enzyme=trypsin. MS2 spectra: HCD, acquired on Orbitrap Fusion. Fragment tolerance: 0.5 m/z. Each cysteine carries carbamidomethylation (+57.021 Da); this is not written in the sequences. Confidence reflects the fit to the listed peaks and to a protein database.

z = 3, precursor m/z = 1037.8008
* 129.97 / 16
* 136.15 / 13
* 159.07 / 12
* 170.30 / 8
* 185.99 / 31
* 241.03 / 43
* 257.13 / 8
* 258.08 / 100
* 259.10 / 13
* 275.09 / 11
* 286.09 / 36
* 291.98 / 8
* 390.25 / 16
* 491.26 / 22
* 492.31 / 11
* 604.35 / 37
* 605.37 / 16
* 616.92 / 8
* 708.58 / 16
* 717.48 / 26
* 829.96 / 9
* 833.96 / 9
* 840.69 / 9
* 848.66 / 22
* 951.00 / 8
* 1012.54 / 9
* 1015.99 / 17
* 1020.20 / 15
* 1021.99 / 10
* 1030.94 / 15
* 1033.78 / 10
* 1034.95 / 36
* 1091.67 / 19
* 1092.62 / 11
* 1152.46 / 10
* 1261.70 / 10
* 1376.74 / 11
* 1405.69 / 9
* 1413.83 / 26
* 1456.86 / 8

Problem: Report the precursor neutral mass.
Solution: The neutral mass is 3110.381 Da, from (m/z − 1.00728) × 3.

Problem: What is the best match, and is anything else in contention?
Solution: WVYQMTPHDEWDFDGINEMILTDQK, 99%

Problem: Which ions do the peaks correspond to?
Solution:
y2	275.09
y3	390.25
y4	491.26
y5	604.35
y6	717.48
y7	848.66
y9	1091.67
y11	1261.70
y12	1376.74
y17++	1034.95
y19++	1152.46
y23++	1413.83
b2	286.09
b5	708.58
y2-H2O	257.13
a2	258.08
Y immonium	136.15
W immonium	159.07
y5 isotope	605.37
y9 isotope	1092.62

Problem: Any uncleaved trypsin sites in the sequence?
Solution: It has none.